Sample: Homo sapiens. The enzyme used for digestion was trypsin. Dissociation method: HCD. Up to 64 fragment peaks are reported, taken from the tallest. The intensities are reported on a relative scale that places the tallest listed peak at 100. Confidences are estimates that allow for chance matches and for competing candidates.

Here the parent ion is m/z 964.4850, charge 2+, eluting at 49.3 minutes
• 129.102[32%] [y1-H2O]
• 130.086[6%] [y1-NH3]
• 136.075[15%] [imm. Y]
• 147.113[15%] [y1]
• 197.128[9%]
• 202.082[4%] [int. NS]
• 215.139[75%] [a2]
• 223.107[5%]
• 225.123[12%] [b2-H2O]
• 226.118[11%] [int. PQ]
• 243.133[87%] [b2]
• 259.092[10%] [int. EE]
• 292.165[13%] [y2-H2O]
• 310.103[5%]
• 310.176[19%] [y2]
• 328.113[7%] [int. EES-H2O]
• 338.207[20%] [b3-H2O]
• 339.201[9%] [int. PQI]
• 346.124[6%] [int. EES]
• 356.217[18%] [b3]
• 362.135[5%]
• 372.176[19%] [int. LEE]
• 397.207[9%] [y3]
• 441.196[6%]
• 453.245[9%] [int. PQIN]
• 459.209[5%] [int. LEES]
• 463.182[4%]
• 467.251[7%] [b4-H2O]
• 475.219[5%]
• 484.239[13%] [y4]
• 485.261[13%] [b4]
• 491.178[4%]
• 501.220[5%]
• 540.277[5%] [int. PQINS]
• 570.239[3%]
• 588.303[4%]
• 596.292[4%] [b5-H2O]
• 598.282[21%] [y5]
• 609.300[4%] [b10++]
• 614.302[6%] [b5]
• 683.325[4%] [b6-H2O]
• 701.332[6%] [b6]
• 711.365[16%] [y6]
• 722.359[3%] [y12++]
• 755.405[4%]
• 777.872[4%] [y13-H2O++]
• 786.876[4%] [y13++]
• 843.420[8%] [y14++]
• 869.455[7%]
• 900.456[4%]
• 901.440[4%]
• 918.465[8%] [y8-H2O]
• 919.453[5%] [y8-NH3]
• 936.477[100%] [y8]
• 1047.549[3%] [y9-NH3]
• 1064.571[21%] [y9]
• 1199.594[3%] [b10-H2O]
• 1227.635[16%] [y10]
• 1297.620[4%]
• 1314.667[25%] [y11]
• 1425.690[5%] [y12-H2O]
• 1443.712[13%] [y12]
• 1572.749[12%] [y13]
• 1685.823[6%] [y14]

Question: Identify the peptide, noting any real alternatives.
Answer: EILEESYKPQINSSYK
Confidence: 99%

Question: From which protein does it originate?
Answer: Tudor domain-containing protein 6 (TDRD6, O60522), residues 1207 to 1222.